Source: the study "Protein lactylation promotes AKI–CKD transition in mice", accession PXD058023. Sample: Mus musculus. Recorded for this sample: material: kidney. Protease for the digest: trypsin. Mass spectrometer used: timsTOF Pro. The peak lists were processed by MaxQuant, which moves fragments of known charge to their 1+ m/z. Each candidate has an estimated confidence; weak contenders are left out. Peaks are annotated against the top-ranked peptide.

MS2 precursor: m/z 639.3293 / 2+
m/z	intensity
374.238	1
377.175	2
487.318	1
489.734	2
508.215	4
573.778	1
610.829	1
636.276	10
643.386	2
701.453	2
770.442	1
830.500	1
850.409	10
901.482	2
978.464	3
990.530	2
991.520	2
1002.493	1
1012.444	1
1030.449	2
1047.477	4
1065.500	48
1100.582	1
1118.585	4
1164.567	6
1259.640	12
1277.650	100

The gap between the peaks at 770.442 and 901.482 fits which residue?
The gap equals 131.040 and corresponds to methionine (M), which has a residue mass of 131.040.

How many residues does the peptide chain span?
The peptide is 10 residues long.

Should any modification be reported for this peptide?
Yes, as follows: hydroxyisobutyrylation on K5.

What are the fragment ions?
377.175	y3
508.215	y4
636.276	y5
850.409	y6
978.464	y7
489.734	y7++
1065.500	y8
1164.567	y9
770.442	b6
901.482	b7
1047.477	y8-H2O
573.778	y9-H2O++
1277.650	p

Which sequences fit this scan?
IVSQK(hib)QMSDR (90%)

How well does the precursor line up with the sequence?
Calculated m/z 639.3295 implies an error of -0.4 ppm.

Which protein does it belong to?
Ras-related protein Rab-11A (Rab11a, P62492), residues 175 to 184.

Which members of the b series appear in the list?
b6 and b7.